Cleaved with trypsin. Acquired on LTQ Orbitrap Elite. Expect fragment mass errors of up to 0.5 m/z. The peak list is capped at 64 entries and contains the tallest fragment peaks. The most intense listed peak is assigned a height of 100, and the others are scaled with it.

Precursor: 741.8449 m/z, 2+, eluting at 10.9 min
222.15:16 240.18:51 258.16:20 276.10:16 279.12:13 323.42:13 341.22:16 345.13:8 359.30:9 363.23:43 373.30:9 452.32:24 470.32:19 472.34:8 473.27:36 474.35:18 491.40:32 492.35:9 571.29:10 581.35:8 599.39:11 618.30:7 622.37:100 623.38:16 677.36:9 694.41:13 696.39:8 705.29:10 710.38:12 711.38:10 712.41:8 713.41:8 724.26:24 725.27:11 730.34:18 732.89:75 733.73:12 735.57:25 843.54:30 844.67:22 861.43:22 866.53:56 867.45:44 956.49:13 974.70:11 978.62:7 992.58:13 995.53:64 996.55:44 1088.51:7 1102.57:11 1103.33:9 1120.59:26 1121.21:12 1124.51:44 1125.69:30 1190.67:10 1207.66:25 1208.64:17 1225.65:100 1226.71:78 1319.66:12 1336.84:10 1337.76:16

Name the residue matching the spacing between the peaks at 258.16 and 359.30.
The distance between the peaks is 101.14, which fits the residue mass of threonine (T), 101.05.

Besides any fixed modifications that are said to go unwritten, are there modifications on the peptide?
No modification to report.

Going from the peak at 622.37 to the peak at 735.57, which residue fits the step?
Spacing 113.20 -> leucine or isoleucine (L/I), residue mass 113.08.

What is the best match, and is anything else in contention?
EKTEEMLMQSEK 99%

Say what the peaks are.
mz,ion
276.10,y2
363.23,y3
491.40,y4
622.37,y5
735.57,y6
866.53,y7
995.53,y8
1124.51,y9
1225.65,y10
677.36,y11^2
258.16,b2
359.30,b3
861.43,b7
992.58,b8
1120.59,b9
1207.66,b10
345.13,y3-H2O
473.27,y4-H2O
978.62,y8-NH3
240.18,b2-H2O
341.22,b3-H2O
470.32,b4-H2O
599.39,b5-H2O
730.34,b6-H2O
843.54,b7-H2O
1102.57,b9-H2O
1190.67,b10-NH3
1319.66,b11-NH3
732.89,precursor-H2O^2
492.35,y4 isotope
623.38,y5 isotope
996.55,y8 isotope
1125.69,y9 isotope
1226.71,y10 isotope

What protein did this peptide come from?
Caprin family member 2 (Caprin2, A0ABK0M449), residues 334 to 345.

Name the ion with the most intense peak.
m/z 622.37 is y5: the last 5 residues (MQSEK), charge 1+.